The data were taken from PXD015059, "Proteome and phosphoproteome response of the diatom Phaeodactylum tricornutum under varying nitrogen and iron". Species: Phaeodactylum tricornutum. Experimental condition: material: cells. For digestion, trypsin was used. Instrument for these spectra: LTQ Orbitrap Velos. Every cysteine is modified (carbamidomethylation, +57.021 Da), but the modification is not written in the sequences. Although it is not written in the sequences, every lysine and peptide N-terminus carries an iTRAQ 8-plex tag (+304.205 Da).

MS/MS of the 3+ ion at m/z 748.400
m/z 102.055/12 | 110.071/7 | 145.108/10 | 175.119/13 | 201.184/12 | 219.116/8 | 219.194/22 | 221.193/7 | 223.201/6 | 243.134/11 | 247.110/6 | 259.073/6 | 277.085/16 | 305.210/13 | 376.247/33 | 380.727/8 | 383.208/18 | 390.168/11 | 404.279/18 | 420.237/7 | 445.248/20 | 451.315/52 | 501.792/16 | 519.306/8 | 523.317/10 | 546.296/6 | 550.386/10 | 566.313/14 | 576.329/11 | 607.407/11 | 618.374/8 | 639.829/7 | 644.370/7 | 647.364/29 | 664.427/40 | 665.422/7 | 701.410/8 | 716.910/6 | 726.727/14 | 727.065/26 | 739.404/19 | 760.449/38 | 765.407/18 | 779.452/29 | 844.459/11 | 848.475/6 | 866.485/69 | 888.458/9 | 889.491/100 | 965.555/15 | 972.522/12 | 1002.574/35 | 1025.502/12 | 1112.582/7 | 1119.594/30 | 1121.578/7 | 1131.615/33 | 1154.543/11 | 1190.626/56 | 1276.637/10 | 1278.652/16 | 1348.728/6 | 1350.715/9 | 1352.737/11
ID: VGDAIEIEM(ox)VSDGGVK
Estimated confidence: 99%
PTMs: oxidation on M9 | Matched intensity: 54% | Observed mass: 2242.178 Da
Marked peaks: 102.06 imm E, 219.12 internal-M(ox)V-CO, 243.13 internal-IE, 247.11 internal-M(ox)V, 259.07 internal-EM(ox)-H2O, 277.09 internal-EM(ox), 305.21 tag ion, 390.17 internal-IEM(ox), 404.28 b1, 451.32 y1, 550.39 y2, 576.33 b3, 607.41 y3, 647.36 b4, 664.43 y4, 760.45 b5, 779.45 y5, 848.48 y6-H2O, 866.49 y6, 889.49 b6, 965.56 y7, 1002.57 b7, 1112.58 y8, 1131.62 b8, 1278.65 b9